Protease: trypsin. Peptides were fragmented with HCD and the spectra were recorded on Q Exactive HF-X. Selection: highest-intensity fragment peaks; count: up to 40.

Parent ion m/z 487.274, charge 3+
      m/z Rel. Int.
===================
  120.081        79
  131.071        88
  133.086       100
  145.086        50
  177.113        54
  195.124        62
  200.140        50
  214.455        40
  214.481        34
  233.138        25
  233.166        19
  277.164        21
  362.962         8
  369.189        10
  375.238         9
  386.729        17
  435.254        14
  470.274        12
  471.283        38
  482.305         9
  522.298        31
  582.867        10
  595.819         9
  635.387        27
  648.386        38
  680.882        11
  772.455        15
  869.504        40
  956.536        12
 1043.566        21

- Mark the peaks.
  Imm-F	120.08
y3	375.24
y6++	386.73
y7++	435.25
y4	522.30
y10++	595.82
y5	635.39
y12++	680.88
y6	772.46
y7	869.50
y8	956.54
y9	1043.57

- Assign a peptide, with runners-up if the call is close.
  VGLFSSPHIFSLR
Chance of being right: 99%
Lower-ranked matches: none in contention

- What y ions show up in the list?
  y3, y4, y5, y6, y7, y8, y9, y10 and y12.

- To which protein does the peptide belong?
  Dihydrofolate synthase/folylpolyglutamate synthase (PF3D7_1324800, Q8IE69), residues 124 to 136.